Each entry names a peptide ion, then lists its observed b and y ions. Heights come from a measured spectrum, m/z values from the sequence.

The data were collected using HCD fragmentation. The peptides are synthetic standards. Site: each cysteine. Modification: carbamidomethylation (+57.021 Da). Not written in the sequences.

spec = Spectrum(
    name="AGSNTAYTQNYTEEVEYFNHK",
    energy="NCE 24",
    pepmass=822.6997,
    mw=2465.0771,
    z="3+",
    ms2=[(129.066, 9, "b2+"), (147.113, 29, "y1+"), (216.098, 16, "b3+"), (284.172, 14, "y2+"), (398.215, 12, "y3+"), (431.188, 17, "b5+"), (502.226, 21, "b6+"), (545.283, 12, "y4+"), (708.346, 29, "y5+"), (786.852, 16, "y12++"), (837.389, 45, "y6+"), (850.881, 19, "y13++"), (901.405, 45, "y14++"), (936.457, 21, "y7+"), (982.937, 100, "y15++"), (1018.455, 69, "y16++"), (1065.500, 17, "y8+"), (1068.979, 28, "y17++"), (1194.543, 22, "y9+"), (1295.590, 24, "y10+")]
)

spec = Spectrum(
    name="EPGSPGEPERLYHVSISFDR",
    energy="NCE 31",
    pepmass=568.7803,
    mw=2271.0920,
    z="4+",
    ms2=[(175.119, 14, "y1+"), (227.103, 3, "b2+"), (284.124, 15, "b3+"), (437.214, 5, "y3+"), (480.749, 4, "y8++"), (524.246, 19, "y4+"), (562.280, 3, "y9++"), (583.297, 2, "y14+++"), (583.625, 2, "b16+++"), (602.304, 6, "y15+++"), (634.655, 100, "y16+++"), (637.330, 14, "y5+"), (663.666, 3, "y17+++"), (682.673, 3, "y18+++"), (696.873, 3, "y11++"), (724.362, 64, "y6+"), (761.394, 2, "y12++"), (809.920, 35, "y13++"), (823.431, 21, "y7+"), (874.442, 5, "y14++"), (902.952, 19, "y15++"), (951.479, 5, "y16++"), (960.490, 3, "y8+")]
)

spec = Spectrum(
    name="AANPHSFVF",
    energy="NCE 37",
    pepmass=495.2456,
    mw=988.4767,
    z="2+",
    ms2=[(143.081, 25, "b2+"), (166.086, 100, "y1+"), (257.124, 8, "b3+"), (265.155, 10, "y2+"), (491.236, 13, "b5+"), (578.268, 18, "b6+"), (636.314, 11, "y5+"), (725.337, 16, "b7+"), (733.367, 8, "y6+"), (824.405, 6, "b8+")]
)

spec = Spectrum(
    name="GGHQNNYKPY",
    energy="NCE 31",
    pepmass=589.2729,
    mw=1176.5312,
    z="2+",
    ms2=[(252.109, 7, "b3+"), (279.134, 100, "y2+"), (380.168, 8, "b4+"), (407.229, 3, "y3+"), (494.211, 7, "b5+"), (498.736, 6, "b9++"), (532.251, 5, "y8++"), (608.254, 12, "b6+"), (771.317, 23, "b7+"), (899.412, 16, "b8+")]
)

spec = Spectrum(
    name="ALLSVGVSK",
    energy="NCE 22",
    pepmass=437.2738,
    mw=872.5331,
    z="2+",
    ms2=[(147.113, 1, "y1+"), (185.128, 48, "b2+"), (234.145, 4, "y2+"), (298.213, 8, "b3+"), (333.213, 1, "y3+"), (345.213, 14, "y7++"), (385.245, 2, "b4+"), (390.235, 7, "y4+"), (401.755, 5, "y8++"), (484.313, 1, "b5+"), (489.303, 9, "y5+"), (541.334, 1, "b6+"), (576.335, 46, "y6+"), (640.403, 1, "b7+"), (689.419, 100, "y7+"), (802.503, 2, "y8+")]
)

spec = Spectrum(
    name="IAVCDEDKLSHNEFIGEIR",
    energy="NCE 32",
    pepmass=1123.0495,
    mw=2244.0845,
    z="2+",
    ms2=[(175.119, 21, "y1+"), (185.128, 24, "b2+"), (284.197, 13, "b3+"), (288.203, 45, "y2+"), (417.246, 3, "y3+"), (444.228, 6, "b4+"), (474.267, 31, "y4+"), (559.254, 8, "b5+"), (587.351, 13, "y5+"), (688.297, 6, "b6+"), (721.891, 16, "y12++"), (734.420, 21, "y6+"), (779.405, 10, "y13++"), (803.324, 15, "b7+"), (843.926, 16, "y14++"), (863.462, 14, "y7+"), (901.439, 8, "y15++"), (931.419, 14, "b8+"), (977.505, 36, "y8+"), (981.455, 25, "y16++"), (1030.989, 30, "y17++"), (1044.503, 23, "b9+"), (1066.507, 18, "y18++"), (1114.564, 98, "y9+"), (1131.535, 12, "b10+"), (1201.596, 100, "y10+"), (1268.594, 11, "b11+"), (1314.680, 39, "y11+"), (1382.637, 5, "b12+"), (1442.775, 24, "y12+"), (1511.679, 5, "b13+"), (1557.802, 11, "y13+"), (1658.748, 4, "b14+"), (1686.845, 8, "y14+"), (1771.832, 6, "b15+"), (1801.871, 6, "y15+"), (1957.896, 4, "b17+"), (1961.902, 6, "y16+")]
)

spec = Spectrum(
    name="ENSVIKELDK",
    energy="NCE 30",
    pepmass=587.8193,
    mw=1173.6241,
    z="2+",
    ms2=[(147.113, 41, "y1+"), (244.093, 25, "b2+"), (262.140, 31, "y2+"), (331.125, 24, "b3+"), (373.226, 4, "y6++"), (375.224, 22, "y3+"), (422.761, 6, "y7++"), (430.193, 9, "b4+"), (466.277, 31, "y8++"), (504.266, 32, "y4+"), (523.298, 34, "y9++"), (543.277, 4, "b5+"), (632.361, 67, "y5+"), (745.445, 100, "y6+"), (800.415, 11, "b7+"), (844.514, 32, "y7+"), (913.499, 9, "b8+"), (931.546, 55, "y8+"), (1028.526, 20, "b9+"), (1045.589, 6, "y9+")]
)

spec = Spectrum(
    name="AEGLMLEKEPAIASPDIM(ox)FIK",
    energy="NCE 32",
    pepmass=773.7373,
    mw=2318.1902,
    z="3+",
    ms2=[(147.113, 34, "y1+"), (201.087, 55, "b2+"), (258.108, 90, "b3+"), (260.197, 10, "y2+"), (371.193, 21, "b4+"), (407.265, 20, "y3+"), (440.236, 85, "y7++"), (483.752, 14, "y8++"), (502.233, 8, "b5+"), (549.779, 14, "b10++"), (554.301, 21, "y4+"), (585.297, 15, "b11++"), (615.317, 15, "b6+"), (641.839, 6, "b12++"), (659.857, 8, "y12++"), (667.385, 39, "y5+"), (677.358, 13, "b13++"), (744.360, 17, "b7+"), (782.412, 24, "y6+"), (872.455, 12, "b8+"), (879.464, 100, "y7+"), (966.496, 75, "y8+"), (1001.497, 48, "b9+"), (1037.534, 75, "y9+"), (1098.550, 11, "b10+"), (1150.618, 17, "y10+"), (1169.587, 75, "b11+"), (1282.671, 9, "b12+"), (1318.708, 29, "y12+"), (1353.708, 6, "b13+")]
)

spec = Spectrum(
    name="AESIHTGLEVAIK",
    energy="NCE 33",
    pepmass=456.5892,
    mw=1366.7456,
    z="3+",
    ms2=[(147.113, 74, "y1+"), (201.087, 63, "b2+"), (215.655, 1, "y4++"), (260.197, 38, "y2+"), (269.635, 1, "b5++"), (288.119, 3, "b3+"), (331.234, 32, "y3+"), (336.718, 1, "y6++"), (401.203, 5, "b4+"), (430.302, 25, "y4+"), (469.733, 1, "b9++"), (484.282, 100, "y9++"), (519.267, 1, "b10++"), (538.262, 10, "b5+"), (540.824, 6, "y10++"), (559.345, 13, "y5+"), (584.340, 32, "y11++"), (639.310, 1, "b6+"), (648.862, 15, "y12++"), (672.429, 6, "y6+"), (696.331, 3, "b7+"), (729.451, 38, "y7+"), (809.415, 4, "b8+"), (830.498, 53, "y8+"), (938.458, 5, "b9+"), (967.557, 18, "y9+"), (1037.526, 8, "b10+"), (1108.563, 1, "b11+")]
)

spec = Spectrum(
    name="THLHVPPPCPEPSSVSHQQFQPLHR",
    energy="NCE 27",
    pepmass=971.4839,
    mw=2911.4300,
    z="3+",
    ms2=[(175.119, 2, "y1+"), (239.114, 4, "b2+"), (312.178, 1, "y2+"), (352.198, 7, "b3+"), (489.257, 12, "b4+"), (522.315, 3, "y4+"), (588.325, 46, "b5+"), (650.373, 1, "y5+"), (685.378, 1, "b6+"), (797.442, 1, "y6+"), (824.421, 4, "y14++"), (925.500, 2, "y7+"), (930.446, 1, "b17++"), (937.469, 2, "y16++"), (1053.559, 1, "y8+"), (1058.505, 1, "b19++"), (1066.010, 6, "y18++"), (1114.537, 11, "y19++"), (1163.063, 100, "y20++"), (1196.069, 1, "b21++"), (1212.598, 5, "y21++"), (1277.650, 1, "y10+"), (1281.127, 3, "y22++"), (1337.669, 1, "y23++"), (1647.835, 1, "y14+")]
)

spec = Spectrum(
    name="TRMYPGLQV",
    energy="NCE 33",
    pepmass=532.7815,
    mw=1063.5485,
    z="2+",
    ms2=[(118.086, 21, "y1+"), (246.145, 9, "y2+"), (410.213, 9, "b7++"), (513.303, 9, "y5+"), (552.260, 32, "b4+"), (706.334, 100, "b6+"), (819.418, 57, "b7+"), (947.477, 16, "b8+")]
)

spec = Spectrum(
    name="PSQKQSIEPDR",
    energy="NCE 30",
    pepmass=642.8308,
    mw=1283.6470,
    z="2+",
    ms2=[(175.119, 74, "y1+"), (185.092, 9, "b2+"), (313.151, 17, "b3+"), (387.199, 80, "y3+"), (441.246, 21, "b4+"), (516.241, 43, "y4+"), (594.304, 82, "y10++"), (629.325, 33, "y5+"), (716.357, 85, "y6+"), (769.420, 16, "b7+"), (844.416, 100, "y7+"), (898.463, 36, "b8+"), (972.511, 77, "y8+"), (1110.543, 15, "b10+")]
)